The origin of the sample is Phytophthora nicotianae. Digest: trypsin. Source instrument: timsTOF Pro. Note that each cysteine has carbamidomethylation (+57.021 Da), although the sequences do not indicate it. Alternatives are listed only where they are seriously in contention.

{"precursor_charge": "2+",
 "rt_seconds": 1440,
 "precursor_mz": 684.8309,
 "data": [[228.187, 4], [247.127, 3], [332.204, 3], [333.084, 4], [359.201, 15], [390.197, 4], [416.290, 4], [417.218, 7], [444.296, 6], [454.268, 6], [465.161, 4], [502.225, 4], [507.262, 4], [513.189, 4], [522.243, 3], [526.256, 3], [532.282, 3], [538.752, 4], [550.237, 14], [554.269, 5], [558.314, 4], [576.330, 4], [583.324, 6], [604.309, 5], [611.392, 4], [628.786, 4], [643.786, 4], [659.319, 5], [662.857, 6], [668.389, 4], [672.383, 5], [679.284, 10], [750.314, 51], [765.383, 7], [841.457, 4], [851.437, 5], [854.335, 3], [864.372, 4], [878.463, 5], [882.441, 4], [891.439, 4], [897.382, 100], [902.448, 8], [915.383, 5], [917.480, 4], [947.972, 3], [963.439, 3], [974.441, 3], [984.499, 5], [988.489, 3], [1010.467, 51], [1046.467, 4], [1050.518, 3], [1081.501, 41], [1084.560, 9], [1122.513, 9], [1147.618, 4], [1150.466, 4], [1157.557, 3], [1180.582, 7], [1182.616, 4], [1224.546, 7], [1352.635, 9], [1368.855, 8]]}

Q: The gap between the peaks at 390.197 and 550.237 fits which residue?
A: That is a gap of 160.040, so it matches cysteine (C) with carbamidomethylation (residue mass 160.031).

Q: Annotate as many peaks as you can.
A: 390.197 y4, 550.237 y5, 679.284 y6, 750.314 y7, 897.382 y8, 1010.467 y9, 1081.501 y10, 1180.582 y11, 359.201 b4, 454.268 b5-18, 672.383 b7-18

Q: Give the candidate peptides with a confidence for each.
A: TSVALFAECGDAK
Chance of being right: 99%
Runners-up: none close

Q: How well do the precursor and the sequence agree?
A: Taking 684.8268 as the calculated m/z, the error equals +5.9 ppm.

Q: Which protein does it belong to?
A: glutamate synthase (ferredoxin) (L914_12701, W2ILR6), residues 744 to 756 (other genes whose proteins hold it: 3).